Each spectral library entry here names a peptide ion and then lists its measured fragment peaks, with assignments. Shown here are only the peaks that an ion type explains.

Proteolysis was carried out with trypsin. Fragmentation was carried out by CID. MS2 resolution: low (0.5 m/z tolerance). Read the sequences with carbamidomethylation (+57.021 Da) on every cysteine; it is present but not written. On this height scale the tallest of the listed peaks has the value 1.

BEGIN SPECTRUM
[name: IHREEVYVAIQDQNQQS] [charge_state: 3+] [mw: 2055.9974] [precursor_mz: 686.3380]
# mz | intensity | Ion
464.4 | 0.14 | b7++
514.0 | 0.58 | b8++
549.5 | 1.00 | b9++
606.1 | 0.89 | b10++
719.4 | 0.05 | y6
727.6 | 0.14 | b12++
764.5 | 0.04 | b6
791.7 | 0.20 | b13++
829.3 | 0.05 | y7-H2O
830.4 | 0.06 | y7-NH3
847.4 | 0.17 | y7
848.7 | 0.22 | b14++
912.7 | 0.33 | b15++
927.5 | 0.06 | b7
928.6 | 0.03 | b7 M+1
960.4 | 0.06 | y8
976.7 | 0.07 | b16++
1026.6 | 0.04 | b8
1031.5 | 0.09 | y9
1032.6 | 0.04 | y9 M+1
1097.6 | 0.07 | b9
1098.7 | 0.04 | b9 M+1
END SPECTRUM
Estimated confidence: 0.99